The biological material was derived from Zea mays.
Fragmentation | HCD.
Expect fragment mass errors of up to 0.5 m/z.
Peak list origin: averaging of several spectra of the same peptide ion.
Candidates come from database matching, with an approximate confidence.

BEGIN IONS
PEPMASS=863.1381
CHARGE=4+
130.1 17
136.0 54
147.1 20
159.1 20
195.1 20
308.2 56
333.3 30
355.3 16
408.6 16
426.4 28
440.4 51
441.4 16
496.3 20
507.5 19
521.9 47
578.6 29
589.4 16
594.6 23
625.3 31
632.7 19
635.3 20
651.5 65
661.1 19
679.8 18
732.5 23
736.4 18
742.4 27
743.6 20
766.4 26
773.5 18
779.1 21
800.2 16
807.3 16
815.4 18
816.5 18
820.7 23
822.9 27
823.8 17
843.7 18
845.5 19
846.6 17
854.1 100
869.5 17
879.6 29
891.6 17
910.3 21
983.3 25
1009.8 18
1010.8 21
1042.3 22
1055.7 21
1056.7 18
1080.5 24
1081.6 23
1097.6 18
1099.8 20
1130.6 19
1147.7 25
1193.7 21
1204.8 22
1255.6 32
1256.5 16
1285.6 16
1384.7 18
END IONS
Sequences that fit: {"LGHISSFHYLNQSN(+0.98)THDLEGTNNEDEYWK": "very low, 35%", "LGHISSFHYLNQ(+0.98)SNTHDLEGTNNEDEYWK": "very low, 25%", "LGHISSFHYLNQSNTHDLEGTN(+0.98)NEDEYWK": "very low, 15%", "LGHISSFHYLN(+0.98)QSNTHDLEGTNNEDEYWK": "very low, 15%"}
The fragments leave the site open.
Taxon: Zea mays
Ion assignments for the leading candidate:
y1-17 130.1
Imm-Y 136.0
y1 147.1
Imm-W 159.1
b3 308.2
y2 333.3
b8^2 440.4
y3 496.3
b9^2 521.9
y4 625.3
b11^2 635.3
b19^3 732.5
b7 742.4
y6 869.5
b8 879.6
y7 or y16^2 983.3
b9 or y26-18^3 1042.3
y8 1097.6
y20^2 1204.8
y10 1255.6
y10 13C 1256.5
y11 1384.7